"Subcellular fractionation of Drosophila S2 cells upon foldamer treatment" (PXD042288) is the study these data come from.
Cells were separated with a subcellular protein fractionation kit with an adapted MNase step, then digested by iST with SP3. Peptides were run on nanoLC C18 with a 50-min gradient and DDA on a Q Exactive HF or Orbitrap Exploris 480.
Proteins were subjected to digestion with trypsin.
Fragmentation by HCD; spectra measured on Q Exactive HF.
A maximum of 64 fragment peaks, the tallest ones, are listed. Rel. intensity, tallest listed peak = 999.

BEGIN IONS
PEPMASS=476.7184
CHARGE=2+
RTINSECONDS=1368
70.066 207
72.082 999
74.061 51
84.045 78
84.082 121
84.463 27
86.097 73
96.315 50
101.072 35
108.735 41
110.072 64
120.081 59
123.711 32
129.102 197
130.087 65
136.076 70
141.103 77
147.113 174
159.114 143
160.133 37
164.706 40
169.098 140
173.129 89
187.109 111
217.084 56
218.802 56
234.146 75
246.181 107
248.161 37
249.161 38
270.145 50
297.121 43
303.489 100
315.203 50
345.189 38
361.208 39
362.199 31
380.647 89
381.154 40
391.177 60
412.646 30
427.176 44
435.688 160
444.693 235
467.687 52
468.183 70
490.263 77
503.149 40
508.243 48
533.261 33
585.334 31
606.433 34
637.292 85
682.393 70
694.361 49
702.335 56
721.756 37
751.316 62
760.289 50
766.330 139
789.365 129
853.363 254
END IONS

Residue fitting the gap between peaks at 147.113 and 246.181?
A difference of 99.068 is observed; it matches valine (V), residue mass 99.068.

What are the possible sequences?
1. VSEEM[+15.9949]DVK	very high, 99%

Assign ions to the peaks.
m/z 147.113: y1
m/z 246.181: y2
m/z 361.208: y3
m/z 508.243: y4
m/z 637.292: y5
m/z 766.330: y6
m/z 853.363: y7
m/z 187.109: b2
m/z 129.102: y1-H2O
m/z 130.087: y1-NH3
m/z 702.335: y6-CH4SO
m/z 789.365: y7-CH4SO
m/z 169.098: b2-H2O
m/z 159.114: a2
m/z 217.084: internal-SE
m/z 72.082: imm(V)
m/z 84.045: imm(E-H2O)
m/z 84.082: imm(K-NH3)

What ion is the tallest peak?
The identity of the m/z 72.082 peak is imm(V): the immonium ion of valine.

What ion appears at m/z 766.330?
At m/z 766.330 the ion is y6, which denotes the last 6 residues (EEMDVK), charge 1+.